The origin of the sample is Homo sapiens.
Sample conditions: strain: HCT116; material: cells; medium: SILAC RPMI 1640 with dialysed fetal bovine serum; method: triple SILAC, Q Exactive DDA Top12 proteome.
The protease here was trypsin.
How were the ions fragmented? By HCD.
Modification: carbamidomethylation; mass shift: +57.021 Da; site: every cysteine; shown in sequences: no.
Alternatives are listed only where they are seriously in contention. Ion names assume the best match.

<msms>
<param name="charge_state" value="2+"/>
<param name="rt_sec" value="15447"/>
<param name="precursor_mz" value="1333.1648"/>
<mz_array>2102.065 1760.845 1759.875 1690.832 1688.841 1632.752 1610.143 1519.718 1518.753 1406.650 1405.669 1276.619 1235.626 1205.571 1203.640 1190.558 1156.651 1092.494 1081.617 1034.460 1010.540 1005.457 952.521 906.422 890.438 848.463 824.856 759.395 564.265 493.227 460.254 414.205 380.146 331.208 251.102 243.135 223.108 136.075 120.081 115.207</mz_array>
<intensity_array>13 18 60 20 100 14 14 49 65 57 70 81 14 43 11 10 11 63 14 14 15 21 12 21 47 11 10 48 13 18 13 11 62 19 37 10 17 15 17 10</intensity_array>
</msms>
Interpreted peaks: {"y3 +GVR": 331.208, "y4 +E": 460.254, "y7 +GLE": 759.395, "y8 +M": 890.438, "y9 +D": 1005.457, "y10 +S": 1092.494, "y11 +L": 1205.571, "y12 +A": 1276.619, "y13 +E": 1405.669, "y14 +L": 1518.753, "y16 +GL": 1688.841, "y17 +A": 1759.875, "y21": 2102.065, "b2 +SY": 251.102, "b3 +E": 380.146, "b4 +L": 493.227, "b5 +A": 564.265, "b9": 906.422, "b11 +AG": 1034.460, "a2": 223.108, "int(EL)": 243.135, "immonium Y": 136.075}
ID: SYELAGGDLAGLLEALSDMGLEEGVR
Reliability: 90%
PTMs: none
Calculated mass: 2664.2953 Da
Precursor mass error: +7.4 ppm
Share of listed intensity explained: 73%
Cleavages seen: 17 of 25
Measured neutral mass: 2664.315 Da
Order not shown by the fragments: S1-Y2, G6-L9, G20-E22, G24-R26